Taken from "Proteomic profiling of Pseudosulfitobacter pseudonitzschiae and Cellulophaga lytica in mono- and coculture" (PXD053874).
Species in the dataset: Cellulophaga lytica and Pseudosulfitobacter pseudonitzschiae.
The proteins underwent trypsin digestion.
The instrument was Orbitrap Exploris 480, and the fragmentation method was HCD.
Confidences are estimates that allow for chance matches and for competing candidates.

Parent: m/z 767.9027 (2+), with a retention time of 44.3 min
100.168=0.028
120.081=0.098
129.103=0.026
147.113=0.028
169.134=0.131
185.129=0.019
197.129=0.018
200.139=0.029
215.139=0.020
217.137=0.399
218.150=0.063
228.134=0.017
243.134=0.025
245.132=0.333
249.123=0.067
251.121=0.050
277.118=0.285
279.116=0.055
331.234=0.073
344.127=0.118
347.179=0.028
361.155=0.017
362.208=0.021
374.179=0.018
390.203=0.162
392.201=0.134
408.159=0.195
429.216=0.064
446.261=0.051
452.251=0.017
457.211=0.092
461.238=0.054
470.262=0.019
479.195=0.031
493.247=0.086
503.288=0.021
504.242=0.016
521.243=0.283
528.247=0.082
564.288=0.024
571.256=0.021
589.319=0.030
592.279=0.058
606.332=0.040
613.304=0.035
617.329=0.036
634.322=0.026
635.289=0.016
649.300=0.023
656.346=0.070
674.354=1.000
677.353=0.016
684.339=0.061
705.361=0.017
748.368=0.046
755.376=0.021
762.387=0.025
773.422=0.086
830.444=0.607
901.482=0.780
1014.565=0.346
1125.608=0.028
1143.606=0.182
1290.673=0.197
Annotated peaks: {"147.113": "y1 +K", "218.150": "y2 +A", "331.234": "y3 +I", "446.261": "y4 +D", "674.354": "y6 +PM", "773.422": "y7 +V", "830.444": "y8 +G", "901.482": "y9 +A", "1014.565": "y10 +I", "1143.606": "y11 +E", "1290.673": "y12 +F", "245.132": "b2 +IM", "392.201": "b3 +F", "521.243": "b4 +E", "634.322": "b5 +I", "705.361": "b6 +A", "762.387": "b7 +G", "129.103": "y1-H2O", "200.139": "y2-H2O", "656.346": "y6-H2O", "217.137": "a2", "493.247": "a4", "606.332": "a5", "169.134": "int. VP-CO", "185.129": "int. IA", "197.129": "int. VP", "215.139": "int. EI-CO", "228.134": "int. AGV", "243.134": "int. EI", "249.123": "int. FE-CO", "251.121": "int. MF-CO", "277.118": "int. FE", "279.116": "int. MF", "344.127": "int. PMD", "390.203": "int. FEI", "408.159": "int. MFE", "457.211": "int. PMDI", "461.238": "int. FEIA", "528.247": "int. PMDIA", "120.081": "imm F"}
Leading candidate: IMFEIAGVPMDIAK (99%)
Modified residues: none
Chemical formula: C70H115N15O19S2
Calculated mass: 1533.7935 Da
Intensity explained: 90%
Bond coverage: 11 of 13
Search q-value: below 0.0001
Protein's organism: Cellulophaga lytica